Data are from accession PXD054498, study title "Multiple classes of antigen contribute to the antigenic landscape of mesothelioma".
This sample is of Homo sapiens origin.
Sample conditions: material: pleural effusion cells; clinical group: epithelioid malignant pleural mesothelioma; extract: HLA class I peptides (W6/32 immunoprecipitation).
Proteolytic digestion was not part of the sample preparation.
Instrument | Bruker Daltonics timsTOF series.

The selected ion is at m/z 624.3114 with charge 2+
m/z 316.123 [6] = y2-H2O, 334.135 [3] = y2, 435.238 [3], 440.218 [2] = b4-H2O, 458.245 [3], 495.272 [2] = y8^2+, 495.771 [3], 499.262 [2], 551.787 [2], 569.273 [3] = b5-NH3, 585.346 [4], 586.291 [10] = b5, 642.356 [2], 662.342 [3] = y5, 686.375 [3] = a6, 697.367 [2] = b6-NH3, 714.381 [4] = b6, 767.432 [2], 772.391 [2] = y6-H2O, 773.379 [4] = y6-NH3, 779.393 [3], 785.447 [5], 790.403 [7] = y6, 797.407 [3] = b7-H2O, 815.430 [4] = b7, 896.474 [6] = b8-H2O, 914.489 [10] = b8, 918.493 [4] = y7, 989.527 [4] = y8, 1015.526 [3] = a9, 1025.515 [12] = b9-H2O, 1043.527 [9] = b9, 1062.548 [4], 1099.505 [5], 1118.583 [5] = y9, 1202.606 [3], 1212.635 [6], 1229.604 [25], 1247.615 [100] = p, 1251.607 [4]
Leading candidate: EEAKQKTVEW [confident]
Mods: none
Chemical formula: C55H86N14O19
Calculated monoisotopic mass: 1246.6194 Da
Error: -8.9 ppm
Explained intensity: 74%
Bond coverage: 9 of 9
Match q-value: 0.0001
Residues the ladder does not order: none